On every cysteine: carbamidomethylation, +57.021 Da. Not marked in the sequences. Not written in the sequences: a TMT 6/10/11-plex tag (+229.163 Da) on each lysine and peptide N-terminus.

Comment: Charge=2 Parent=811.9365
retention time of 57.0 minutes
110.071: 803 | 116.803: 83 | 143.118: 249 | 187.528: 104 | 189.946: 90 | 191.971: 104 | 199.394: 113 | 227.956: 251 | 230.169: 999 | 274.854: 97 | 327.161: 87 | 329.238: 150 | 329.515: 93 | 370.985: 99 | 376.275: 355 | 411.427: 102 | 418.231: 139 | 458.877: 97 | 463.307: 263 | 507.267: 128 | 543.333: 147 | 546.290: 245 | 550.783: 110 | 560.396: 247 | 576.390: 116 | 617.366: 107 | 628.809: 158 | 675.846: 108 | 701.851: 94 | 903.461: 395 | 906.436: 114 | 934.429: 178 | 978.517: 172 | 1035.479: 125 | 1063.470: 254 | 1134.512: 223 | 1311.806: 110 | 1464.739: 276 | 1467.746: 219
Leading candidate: GMQVCEEALK, very strong, 99%
Intensity explained: 39%; Bond coverage: 7 of 9; Species: Drosophila melanogaster; Precursor neutral mass: 1621.858 Da
Labelled peaks:
tag ion 230.169
y1 376.275
b2 418.231
b3 546.290
y3 560.396
a6 906.436
b6 934.429
y6 978.517
a7 1035.479
b7 1063.470
b8 1134.512

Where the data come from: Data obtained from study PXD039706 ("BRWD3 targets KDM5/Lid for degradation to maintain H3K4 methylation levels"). Species sampled: Drosophila melanogaster. Conditions of this sample: material: embryos; time: 18-24 h after egg laying; extract: anti-HA immunoprecipitation; mixed conditions: BRWD3-HA IP and Oregon-R control IP, 3 replicates each. Proteins were digested with trypsin. The fragmentation method was HCD, and the measurements were made on Orbitrap Fusion.